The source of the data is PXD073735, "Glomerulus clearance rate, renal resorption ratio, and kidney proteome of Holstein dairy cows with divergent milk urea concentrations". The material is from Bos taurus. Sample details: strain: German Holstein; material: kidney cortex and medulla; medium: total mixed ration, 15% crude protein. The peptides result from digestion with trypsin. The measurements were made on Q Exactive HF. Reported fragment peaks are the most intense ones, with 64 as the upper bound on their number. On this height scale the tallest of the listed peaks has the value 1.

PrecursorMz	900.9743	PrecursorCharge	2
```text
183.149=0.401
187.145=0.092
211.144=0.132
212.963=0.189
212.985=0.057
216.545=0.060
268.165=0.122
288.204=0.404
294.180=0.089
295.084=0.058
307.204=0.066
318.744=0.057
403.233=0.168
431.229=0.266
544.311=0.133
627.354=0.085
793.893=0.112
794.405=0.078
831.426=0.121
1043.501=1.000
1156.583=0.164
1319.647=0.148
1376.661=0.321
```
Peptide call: LTPIGYIPDEDALDLR (confidence 0.99)
Modified residues: none; Calculated monoisotopic mass: 1799.9305 Da; Error: +2.0 ppm; Explained intensity: 87%; Backbone bonds with an ion: 8 of 15; Source protein: Phosphoenolpyruvate carboxykinase, cytosolic [GTP] (PCK1, F1N1Z7); Protein's organism: Bos taurus; Observed mass: 1799.934 Da; Residues the ladder does not order: L1-T2, P3-I4, P8-D9, E10-L13, L15-R16
Ion assignments: 183.15: internal PI-CO | 187.15: a2 | 211.14: internal PI | 268.17: internal PIG | 288.20: y2 | 294.18: b3-H2O | 403.23: y3 | 431.23: internal PIGY | 544.31: internal PIGYI | 627.35: b6-H2O | 793.89: y14 2+ | 831.43: y7 | 1043.50: y9 | 1156.58: y10 | 1319.65: y11 | 1376.66: y12